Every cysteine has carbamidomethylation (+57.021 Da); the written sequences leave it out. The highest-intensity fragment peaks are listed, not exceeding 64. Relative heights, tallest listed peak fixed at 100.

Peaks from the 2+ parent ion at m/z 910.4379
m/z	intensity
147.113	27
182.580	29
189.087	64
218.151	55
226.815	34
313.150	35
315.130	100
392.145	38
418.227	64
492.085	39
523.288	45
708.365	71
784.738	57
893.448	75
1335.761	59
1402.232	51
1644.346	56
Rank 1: STSGIYGNFGQANYAAAK [good, 90%]
Modifications: none; Calculated mass: 1818.8537 Da; Precursor mass error: +4.2 ppm; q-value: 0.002; From protein: Peroxisomal hydratase-dehydrogenase-epimerase (MMYC01_203562, A0A175W9U5); Position in protein: 445-462; Protein's organism: Madurella mycetomatis
Matched peaks:
* 315.130 = b4-H2O
* 893.448 = y9
* 708.365 = y7
* 189.087 = b2
* 218.151 = y2
* 523.288 = y5
* 147.113 = y1

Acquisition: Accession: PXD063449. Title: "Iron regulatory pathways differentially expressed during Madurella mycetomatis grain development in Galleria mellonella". Material from Madurella mycetomatis was analysed. The sample: strain: MM55; material: mycelia; treatment: iron limitation; time: 7 days; medium: iron-deplete yeast nitrogen base with glucose and glutamine, pH 6.5; extract: SDS lysate, FASP tryptic digest. Protease used: trypsin. Which instrument and fragmentation? Q Exactive and HCD.